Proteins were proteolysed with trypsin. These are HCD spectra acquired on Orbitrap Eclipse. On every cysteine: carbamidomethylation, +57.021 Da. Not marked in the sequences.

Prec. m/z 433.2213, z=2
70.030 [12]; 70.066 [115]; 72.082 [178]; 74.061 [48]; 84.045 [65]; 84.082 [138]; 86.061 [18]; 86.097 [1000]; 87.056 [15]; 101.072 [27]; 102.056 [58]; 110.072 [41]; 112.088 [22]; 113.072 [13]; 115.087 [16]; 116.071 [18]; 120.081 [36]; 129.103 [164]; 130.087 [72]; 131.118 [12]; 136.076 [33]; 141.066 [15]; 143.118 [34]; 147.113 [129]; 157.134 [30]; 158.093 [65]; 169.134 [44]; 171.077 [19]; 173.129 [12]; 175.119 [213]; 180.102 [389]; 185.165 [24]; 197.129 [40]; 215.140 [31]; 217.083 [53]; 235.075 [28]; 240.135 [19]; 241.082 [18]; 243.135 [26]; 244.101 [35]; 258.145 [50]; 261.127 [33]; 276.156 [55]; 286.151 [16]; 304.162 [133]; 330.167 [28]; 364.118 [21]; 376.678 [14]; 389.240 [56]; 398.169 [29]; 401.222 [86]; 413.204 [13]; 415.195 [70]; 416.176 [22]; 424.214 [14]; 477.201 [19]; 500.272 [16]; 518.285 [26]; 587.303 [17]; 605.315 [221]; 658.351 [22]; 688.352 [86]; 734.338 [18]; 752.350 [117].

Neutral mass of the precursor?
From (m/z − 1.00728) × 2 we get 864.428 Da.

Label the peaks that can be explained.
147.113	y1
276.156	y2
389.240	y3
518.285	y4
605.315	y5
752.350	y6
376.678	y6^2+
261.127	b2
477.201	b4
129.103	y1-18
130.087	y1-17
258.145	y2-18
500.272	y4-18
587.303	y5-18
688.352	y6-64
734.338	y6-18
197.129	b2-64
413.204	b4-64
401.222	precursor-64^2+
424.214	precursor-18^2+
215.140	internal EL-28
217.083	internal SE
235.075	internal M(ox)S
243.135	internal EL
330.167	internal SEL
364.118	internal M(ox)SE
84.045	imm(E-18)
84.082	imm(K-17)
86.097	imm(L/I)
102.056	imm(E)

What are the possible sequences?
LM(ox)SELEK (0.99)

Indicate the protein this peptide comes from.
Spectrin alpha chain, erythrocytic 1 (SPTA1, P02549), residues 107 to 113.